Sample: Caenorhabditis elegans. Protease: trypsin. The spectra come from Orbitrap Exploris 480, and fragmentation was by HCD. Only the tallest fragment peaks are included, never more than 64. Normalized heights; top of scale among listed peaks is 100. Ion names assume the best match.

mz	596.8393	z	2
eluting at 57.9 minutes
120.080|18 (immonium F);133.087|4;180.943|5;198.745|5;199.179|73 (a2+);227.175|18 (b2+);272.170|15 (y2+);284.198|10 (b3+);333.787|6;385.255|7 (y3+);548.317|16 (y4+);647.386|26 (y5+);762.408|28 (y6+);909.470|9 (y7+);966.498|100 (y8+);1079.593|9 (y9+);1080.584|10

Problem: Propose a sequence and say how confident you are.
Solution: LLGFDVYIPR
Confidence in the match: 99%